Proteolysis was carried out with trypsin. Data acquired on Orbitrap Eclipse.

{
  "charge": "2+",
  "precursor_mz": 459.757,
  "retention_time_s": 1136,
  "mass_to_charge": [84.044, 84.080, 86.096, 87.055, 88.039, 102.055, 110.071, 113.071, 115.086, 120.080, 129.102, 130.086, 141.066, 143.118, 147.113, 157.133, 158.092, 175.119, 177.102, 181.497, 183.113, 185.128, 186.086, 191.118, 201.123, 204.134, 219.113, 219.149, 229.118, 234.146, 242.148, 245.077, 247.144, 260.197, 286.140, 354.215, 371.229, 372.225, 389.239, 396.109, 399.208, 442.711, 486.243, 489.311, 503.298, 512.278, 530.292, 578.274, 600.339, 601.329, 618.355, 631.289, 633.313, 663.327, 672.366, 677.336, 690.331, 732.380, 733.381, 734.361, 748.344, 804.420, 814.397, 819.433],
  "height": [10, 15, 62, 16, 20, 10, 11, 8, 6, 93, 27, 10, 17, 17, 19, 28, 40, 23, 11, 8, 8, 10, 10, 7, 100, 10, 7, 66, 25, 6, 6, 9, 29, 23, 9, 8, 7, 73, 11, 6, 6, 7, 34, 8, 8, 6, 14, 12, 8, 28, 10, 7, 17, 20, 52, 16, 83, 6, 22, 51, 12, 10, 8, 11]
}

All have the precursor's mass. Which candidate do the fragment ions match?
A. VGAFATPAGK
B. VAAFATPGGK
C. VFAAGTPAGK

C
Number of matched b and y ions: 4 for A, 5 for B and 8 for C.

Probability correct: 99%
Identified fragments: imm(F) at 120.08, y(4) at 372.23, a(2) at 219.15, y(8) at 672.37, b(2) at 247.14, y(7) at 601.33, y(1)-H2O at 129.10, y(1) at 147.11, imm(K-NH3) at 84.08, y(6) at 530.29, y(9) at 819.43, y(1)-NH3 at 130.09, y(2) at 204.13, y(4)-H2O at 354.22, y(6)-H2O at 512.28
Looks chimeric with: DLGFSSHR/2 at m/z 459.73, with y(1) at 175.12, b(2) at 229.12, b(3) at 286.14, y(3) at 399.21, y(4) at 486.24, y(5) at 633.31, y(6) at 690.33